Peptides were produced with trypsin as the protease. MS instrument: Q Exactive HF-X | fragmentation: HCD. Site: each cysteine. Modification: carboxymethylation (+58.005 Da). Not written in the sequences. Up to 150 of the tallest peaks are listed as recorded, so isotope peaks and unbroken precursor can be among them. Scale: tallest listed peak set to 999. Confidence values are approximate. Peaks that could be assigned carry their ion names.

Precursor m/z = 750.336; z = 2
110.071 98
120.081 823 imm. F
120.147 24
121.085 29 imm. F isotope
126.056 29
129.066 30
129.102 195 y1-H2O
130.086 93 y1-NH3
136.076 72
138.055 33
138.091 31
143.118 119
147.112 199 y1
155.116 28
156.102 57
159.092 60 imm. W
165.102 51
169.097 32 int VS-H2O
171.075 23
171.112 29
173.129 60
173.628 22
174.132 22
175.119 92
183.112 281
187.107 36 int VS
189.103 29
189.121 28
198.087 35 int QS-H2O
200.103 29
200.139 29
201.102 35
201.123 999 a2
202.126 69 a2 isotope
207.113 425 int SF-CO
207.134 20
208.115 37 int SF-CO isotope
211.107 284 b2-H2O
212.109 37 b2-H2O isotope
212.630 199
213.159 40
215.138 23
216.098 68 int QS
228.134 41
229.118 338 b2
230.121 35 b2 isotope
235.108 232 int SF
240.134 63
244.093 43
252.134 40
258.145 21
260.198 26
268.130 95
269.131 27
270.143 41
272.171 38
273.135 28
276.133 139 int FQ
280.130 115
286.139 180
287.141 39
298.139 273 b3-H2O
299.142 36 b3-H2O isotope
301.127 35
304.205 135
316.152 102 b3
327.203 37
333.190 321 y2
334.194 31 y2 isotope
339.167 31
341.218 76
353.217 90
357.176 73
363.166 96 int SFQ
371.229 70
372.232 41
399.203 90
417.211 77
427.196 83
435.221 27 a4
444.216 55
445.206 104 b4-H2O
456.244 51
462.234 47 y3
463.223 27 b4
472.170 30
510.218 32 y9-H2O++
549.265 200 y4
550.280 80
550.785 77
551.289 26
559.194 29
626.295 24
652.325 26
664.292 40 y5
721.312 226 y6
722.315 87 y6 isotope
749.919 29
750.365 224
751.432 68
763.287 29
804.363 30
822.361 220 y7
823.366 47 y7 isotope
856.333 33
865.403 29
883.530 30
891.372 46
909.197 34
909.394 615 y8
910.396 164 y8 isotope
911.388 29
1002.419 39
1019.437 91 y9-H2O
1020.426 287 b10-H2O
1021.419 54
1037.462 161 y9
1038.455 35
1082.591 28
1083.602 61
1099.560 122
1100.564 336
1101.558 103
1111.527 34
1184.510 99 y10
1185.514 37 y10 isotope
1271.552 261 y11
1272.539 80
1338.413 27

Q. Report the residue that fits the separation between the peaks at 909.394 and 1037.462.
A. That is a gap of 128.068, so it matches glutamine (Q) (residue mass 128.059).

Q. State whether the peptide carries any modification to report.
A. Yes, it has deamidation on N9.

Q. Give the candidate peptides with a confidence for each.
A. EVSFQSTGN(deam)SEWK (99%)

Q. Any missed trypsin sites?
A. No missed sites.

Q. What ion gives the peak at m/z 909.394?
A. m/z 909.394 is due to y8, that is, the last 8 residues (STGNSEWK), charge 1+.

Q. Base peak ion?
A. m/z 201.123 is assigned as a2, that is, the first 2 residues (EV), charge 1+, minus CO.